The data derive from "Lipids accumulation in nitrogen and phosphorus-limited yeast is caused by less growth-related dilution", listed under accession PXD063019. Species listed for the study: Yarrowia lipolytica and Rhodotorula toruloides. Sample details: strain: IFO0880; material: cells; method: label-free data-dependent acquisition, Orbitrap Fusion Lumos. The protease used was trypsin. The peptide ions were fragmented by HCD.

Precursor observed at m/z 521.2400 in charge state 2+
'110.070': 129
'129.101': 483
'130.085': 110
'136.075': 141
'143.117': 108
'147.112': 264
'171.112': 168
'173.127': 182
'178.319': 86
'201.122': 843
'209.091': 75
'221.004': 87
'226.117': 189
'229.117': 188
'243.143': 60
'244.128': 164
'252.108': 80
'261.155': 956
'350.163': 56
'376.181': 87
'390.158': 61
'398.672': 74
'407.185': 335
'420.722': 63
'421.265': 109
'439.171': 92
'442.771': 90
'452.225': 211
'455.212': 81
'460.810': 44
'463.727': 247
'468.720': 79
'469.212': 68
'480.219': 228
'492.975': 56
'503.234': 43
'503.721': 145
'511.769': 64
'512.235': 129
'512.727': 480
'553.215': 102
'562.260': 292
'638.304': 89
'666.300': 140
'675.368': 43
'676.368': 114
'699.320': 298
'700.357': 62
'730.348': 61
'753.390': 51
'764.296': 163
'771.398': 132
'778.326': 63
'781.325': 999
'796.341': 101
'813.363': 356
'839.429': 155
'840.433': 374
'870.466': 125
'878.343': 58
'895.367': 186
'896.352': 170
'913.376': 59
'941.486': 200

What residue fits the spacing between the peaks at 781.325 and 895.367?
The peaks are 114.042 apart, matching asparagine (N) with residue mass 114.043.

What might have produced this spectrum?
DLNHWDNK [99%]

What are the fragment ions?
110.070 = immonium H, 129.101 = y1-H2O, 130.085 = y1-NH3, 147.112 = y1, 201.122 = a2, 229.117 = b2, 243.143 = y2-H2O, 244.128 = y2-NH3, 252.108 = internal NH, 261.155 = y2, 350.163 = y5++, 376.181 = y3, 398.672 = y6-NH3++, 407.185 = y6++, 439.171 = internal HWD, 452.225 = a4, 455.212 = y7-NH3++, 463.727 = y7++, 480.219 = b4, 512.235 = precursor-H2O++, 512.727 = precursor-NH3++, 553.215 = internal NHWD, 562.260 = y4, 638.304 = a5, 666.300 = b5, 699.320 = y5, 764.296 = b6-NH3, 781.325 = b6, 796.341 = y6-NH3, 813.363 = y6, 878.343 = b7-NH3, 895.367 = b7

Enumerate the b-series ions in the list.
b2, b4, b5, b6 and b7.